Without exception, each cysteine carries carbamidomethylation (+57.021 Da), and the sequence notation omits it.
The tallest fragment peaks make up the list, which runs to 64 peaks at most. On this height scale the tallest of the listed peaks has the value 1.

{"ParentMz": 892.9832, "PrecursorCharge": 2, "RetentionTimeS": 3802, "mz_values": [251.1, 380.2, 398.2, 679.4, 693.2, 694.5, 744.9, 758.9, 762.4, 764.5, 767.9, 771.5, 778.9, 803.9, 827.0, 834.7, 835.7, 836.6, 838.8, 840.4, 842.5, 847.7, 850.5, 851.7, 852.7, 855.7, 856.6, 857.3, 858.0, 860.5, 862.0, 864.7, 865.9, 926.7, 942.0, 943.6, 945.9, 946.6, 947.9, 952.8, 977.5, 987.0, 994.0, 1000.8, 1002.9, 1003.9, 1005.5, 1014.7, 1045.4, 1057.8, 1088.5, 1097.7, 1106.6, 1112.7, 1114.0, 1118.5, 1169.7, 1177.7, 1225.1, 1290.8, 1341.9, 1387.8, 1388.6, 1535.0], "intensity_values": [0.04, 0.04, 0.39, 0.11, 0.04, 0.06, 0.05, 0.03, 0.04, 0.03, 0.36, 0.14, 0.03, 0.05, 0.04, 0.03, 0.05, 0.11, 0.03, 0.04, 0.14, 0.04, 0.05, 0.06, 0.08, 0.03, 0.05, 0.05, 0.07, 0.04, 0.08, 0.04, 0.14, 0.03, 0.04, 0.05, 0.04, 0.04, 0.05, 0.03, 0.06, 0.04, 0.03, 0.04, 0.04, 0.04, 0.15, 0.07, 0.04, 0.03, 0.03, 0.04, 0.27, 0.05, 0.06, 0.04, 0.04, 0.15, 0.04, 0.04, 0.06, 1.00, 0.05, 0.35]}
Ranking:
- IHFPLATYAPVIS[Formyl]AEK [0.80]
- something else [0.20]
Observed mass: 1783.952 Da
What each peak is:
m/z 1387.8: y13
m/z 398.2: b3
m/z 767.9: y14(2+)
m/z 1535.0: y14
m/z 1106.6: y10
m/z 1005.5: y9
m/z 1177.7: y11
m/z 842.5: y8
m/z 771.5: y7
m/z 836.6: y15(2+)
m/z 679.4: b6
m/z 1014.7: b9
m/z 694.5: y13(2+)
m/z 943.6: b8
m/z 1290.8: y12
m/z 380.2: b3-H2O
m/z 762.4: b7-H2O
m/z 251.1: b2

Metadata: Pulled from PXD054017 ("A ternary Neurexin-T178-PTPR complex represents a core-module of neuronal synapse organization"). The study's record names Mus musculus and Rattus norvegicus. Experimental condition: material: brain membrane fraction; treatment: affinity purification with anti-RTN4R; method: Orbitrap Elite, CID top10. Proteins were subjected to digestion with trypsin. Fragment masses are of low resolution, good to about 0.5 m/z.